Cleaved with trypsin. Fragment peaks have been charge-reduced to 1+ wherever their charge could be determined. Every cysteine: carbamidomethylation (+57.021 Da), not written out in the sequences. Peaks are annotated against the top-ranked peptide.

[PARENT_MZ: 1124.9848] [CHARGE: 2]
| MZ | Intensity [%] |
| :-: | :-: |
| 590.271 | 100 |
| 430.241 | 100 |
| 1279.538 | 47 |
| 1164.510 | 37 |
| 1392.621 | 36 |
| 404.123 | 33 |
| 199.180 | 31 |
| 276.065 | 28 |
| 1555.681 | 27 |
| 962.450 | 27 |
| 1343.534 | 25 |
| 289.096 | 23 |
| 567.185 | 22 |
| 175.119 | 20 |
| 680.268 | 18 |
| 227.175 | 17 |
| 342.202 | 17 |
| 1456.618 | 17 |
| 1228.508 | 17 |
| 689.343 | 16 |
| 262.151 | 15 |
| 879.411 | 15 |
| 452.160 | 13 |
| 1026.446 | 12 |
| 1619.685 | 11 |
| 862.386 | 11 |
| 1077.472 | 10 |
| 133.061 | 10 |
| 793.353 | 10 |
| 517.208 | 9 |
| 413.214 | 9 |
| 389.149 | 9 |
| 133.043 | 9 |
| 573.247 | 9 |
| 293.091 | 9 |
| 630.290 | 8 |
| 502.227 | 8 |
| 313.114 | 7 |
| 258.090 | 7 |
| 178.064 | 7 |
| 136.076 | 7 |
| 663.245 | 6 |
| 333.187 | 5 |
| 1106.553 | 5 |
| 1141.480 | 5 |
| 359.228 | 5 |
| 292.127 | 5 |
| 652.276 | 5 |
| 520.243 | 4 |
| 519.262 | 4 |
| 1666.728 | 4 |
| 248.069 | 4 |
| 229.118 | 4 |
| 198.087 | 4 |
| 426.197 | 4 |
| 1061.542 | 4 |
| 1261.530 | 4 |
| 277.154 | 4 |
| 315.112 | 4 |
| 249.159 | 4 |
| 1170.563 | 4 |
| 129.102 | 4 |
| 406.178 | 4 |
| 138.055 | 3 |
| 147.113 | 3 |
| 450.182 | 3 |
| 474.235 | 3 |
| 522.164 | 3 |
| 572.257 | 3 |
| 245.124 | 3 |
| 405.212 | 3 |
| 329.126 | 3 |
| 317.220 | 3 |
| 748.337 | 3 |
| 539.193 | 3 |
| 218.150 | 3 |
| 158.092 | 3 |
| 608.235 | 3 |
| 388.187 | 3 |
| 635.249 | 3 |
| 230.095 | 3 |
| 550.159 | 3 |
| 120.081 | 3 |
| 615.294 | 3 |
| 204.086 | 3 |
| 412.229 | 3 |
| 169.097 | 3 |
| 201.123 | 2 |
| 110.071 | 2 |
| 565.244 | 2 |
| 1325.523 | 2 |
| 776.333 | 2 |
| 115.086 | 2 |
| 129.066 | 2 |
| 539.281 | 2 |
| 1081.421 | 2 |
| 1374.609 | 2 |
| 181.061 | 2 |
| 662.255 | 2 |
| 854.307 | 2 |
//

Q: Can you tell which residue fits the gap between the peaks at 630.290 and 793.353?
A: The gap comes to 163.063. The residue that fits is tyrosine (Y), residue mass 163.063.

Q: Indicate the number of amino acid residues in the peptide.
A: 18 residues.

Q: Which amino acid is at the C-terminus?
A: Arginine, R.

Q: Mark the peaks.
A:
- 175.119: y1 +R
- 262.151: y2 +S
- 333.187: y3 +A
- 430.241: y4 +P
- 590.271: y5 +C
- 689.343: y6 +V
- 879.411: y7 +W[+3.9949]
- 1026.446: y8 +M[+15.9949]
- 1141.480: y9 +D
- 1228.508: y10 +S
- 1343.534: y11 +D
- 1456.618: y12 +L
- 1619.685: y13 +Y
- 227.175: b2 +II
- 342.202: b3 +D
- 630.290: b5 +CQ
- 793.353: b6 +Y
- 158.092: y1-17
- 245.124: y2-17
- 412.229: y4-18
- 413.214: y4-17
- 572.257: y5-18
- 573.247: y5-17
- 862.386: y7-17
- 962.450: y8-64
- 1077.472: y9-64
- 1164.510: y10-64
- 1279.538: y11-64
- 1325.523: y11-18
- 1392.621: y12-64
- 1555.681: y13-64
- 776.333: b6-17
- 199.180: a2
- 169.097: int PA
- 201.123: int ID-28
- 229.118: int ID
- 230.095: int CP-28
- 248.069: int DC-28
- 249.159: int YL-28
- 258.090: int CP
- 276.065: int DC
- 277.154: int YL
- 289.096: int CQ
- 292.127: int QY
- 329.126: int CPA
- 389.149: int IDC
- 404.123: int DCQ
- 405.212: int QYL
- 450.182: int W[+3.9949]VC
- 452.160: int CQY
- 517.208: int IDCQ
- 520.243: int QYLD
- 565.244: int CQYL
- 567.185: int DCQY
- 133.043: immonium C(cam)
- 136.076: immonium Y

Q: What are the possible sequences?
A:
#1 IIDCQYLDSDM[+15.9949]W[+3.9949]VCPASR | 90%